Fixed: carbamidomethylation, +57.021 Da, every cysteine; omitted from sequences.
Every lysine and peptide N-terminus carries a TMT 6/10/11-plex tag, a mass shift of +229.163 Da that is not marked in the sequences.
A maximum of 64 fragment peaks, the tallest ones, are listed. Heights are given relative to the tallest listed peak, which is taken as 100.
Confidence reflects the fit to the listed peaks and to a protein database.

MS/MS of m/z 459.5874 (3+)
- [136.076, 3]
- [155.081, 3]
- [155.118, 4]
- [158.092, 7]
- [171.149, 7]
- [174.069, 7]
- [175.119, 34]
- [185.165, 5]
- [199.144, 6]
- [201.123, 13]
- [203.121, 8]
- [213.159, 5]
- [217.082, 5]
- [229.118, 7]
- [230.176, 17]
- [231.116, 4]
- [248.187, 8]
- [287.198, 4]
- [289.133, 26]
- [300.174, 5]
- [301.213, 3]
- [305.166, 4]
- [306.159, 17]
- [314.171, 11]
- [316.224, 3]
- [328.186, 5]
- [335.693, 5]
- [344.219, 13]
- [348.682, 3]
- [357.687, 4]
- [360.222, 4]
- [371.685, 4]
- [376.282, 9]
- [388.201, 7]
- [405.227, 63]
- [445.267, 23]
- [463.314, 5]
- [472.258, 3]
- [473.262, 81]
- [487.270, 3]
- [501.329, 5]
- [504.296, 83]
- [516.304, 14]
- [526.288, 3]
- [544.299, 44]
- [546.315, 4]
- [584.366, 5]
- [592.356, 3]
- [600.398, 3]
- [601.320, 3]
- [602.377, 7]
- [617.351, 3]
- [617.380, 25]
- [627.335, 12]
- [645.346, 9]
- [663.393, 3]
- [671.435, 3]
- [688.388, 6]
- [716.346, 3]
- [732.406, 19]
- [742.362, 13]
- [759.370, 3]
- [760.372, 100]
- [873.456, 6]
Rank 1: GGEATDIVVMR, high
PTMs: only the fixed ones
Mass error: +5.2 ppm
Explained intensity: 82%
Backbone bonds with an ion: 10 of 10
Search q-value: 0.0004
Ions assigned:
- 175.119: y1 +R
- 306.159: y2 +M
- 405.227: y3 +V
- 203.121: y3++
- 504.296: y4 +V
- 617.380: y5 +I
- 732.406: y6 +D
- 287.198: b1 +G
- 344.219: b2 +G
- 473.262: b3 +E
- 544.299: b4 +A
- 645.346: b5 +T
- 760.372: b6 +D
- 873.456: b7 +I
- 158.092: y1-NH3
- 289.133: y2-NH3
- 388.201: y3-NH3
- 487.270: y4-NH3
- 526.288: b4-H2O
- 627.335: b5-H2O
- 742.362: b6-H2O
- 316.224: a2
- 445.267: a3
- 516.304: a4
- 617.351: a5
- 171.149: internal-VV-CO
- 185.165: internal-IV-CO
- 199.144: internal-VV
- 201.123: internal-DI-CO
- 213.159: internal-IV
- 217.082: internal-TD
- 229.118: internal-DI
- 231.116: internal-VM
- 328.186: internal-DIV

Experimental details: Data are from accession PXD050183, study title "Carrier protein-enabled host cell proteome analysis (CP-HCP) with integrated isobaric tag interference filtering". Organism(s): Escherichia coli. Recorded for this sample: strain: DH5-alpha; material: cell lysate digest; medium: LB broth. The proteins had been digested by trypsin. Note that the data were acquired on Orbitrap Fusion with HCD fragmentation.